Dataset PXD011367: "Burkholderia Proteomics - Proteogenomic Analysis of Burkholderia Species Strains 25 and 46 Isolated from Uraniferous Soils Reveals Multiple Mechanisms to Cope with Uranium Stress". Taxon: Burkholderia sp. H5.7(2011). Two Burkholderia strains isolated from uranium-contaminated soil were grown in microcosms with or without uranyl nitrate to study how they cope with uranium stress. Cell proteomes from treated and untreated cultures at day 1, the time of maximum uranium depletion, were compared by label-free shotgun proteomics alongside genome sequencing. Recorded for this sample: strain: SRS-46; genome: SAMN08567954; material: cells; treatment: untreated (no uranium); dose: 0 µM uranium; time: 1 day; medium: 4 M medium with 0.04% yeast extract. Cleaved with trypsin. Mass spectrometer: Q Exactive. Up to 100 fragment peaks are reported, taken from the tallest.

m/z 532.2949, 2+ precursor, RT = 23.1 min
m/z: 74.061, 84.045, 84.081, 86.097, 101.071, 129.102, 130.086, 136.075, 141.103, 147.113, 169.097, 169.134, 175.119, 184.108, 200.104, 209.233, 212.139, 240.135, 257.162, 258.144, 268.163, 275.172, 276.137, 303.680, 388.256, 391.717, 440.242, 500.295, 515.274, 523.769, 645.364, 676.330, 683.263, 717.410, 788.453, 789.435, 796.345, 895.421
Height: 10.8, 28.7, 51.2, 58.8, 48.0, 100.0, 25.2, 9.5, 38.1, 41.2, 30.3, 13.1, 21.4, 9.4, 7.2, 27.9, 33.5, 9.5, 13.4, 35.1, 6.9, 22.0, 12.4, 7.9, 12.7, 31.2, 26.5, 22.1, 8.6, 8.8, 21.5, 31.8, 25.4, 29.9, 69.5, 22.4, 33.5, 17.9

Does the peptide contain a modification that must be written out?
Yes, the peptide is modified: oxidation on M1.

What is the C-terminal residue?
That is lysine (K).

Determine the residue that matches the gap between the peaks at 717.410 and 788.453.
The spacing of 71.043 matches alanine (A), whose residue mass is 71.037.

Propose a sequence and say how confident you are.
M[Oxidation]KASELLQK (near certain)

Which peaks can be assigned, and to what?
y1 (147.113) | y2 (275.172) | y3 (388.256) | y6 (717.410) | y7 (788.453) | b2 (276.137) | b6 (676.330) | y1-H2O (129.102) | y1-NH3 (130.086) | y2-H2O (257.162) | y2-NH3 (258.144) | b2-CH4SO (212.139) | p-CH4SO^2+ (500.295) | imm. E-H2O (84.045) | imm. K-NH3 (84.081) | imm. L/I (86.097) | imm. Q (101.071)

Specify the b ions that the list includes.
b2 and b6.

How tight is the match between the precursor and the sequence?
Taking 532.2944 as the calculated m/z, the error equals +0.9 ppm.

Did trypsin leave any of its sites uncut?
1, after K2.

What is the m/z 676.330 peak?
The peak at m/z 676.330 belongs to b6, i.e. the first 6 residues (MKASEL), charge 1+.